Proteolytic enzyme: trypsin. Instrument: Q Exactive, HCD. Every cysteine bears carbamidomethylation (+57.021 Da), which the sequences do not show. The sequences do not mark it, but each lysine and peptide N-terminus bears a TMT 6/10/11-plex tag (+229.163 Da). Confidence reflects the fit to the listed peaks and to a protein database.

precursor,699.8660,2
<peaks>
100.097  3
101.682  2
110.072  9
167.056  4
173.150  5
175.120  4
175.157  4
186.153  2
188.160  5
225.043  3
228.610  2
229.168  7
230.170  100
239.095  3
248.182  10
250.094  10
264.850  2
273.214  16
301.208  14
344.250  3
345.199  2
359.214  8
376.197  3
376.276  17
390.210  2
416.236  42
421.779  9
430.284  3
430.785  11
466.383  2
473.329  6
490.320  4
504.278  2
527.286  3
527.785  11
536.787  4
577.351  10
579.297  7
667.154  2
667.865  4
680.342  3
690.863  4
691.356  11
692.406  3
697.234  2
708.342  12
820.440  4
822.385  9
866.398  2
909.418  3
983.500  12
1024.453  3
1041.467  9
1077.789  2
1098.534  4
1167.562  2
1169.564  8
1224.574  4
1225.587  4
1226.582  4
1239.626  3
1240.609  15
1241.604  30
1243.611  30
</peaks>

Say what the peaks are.
376.28,y1
490.32,y2
577.35,y3
820.44,y5
983.50,y6
1098.53,y7
301.21,b1
416.24,b2
579.30,b3
708.34,b4
822.39,b5
909.42,b6
273.21,a1
680.34,a4
690.86,parent-H2O^2+
691.36,parent-NH3^2+
230.17,intact tag

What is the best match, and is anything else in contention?
ADYENSNK [high]

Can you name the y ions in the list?
y1, y2, y3, y5, y6 and y7.

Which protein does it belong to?
Sorting nexin (SNX5, A0A669DUI0), residues 322 to 329.

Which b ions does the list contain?
b1, b2, b3, b4, b5 and b6.

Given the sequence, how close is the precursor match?
That is an error of -1.3 ppm, since the calculated m/z is 699.8669.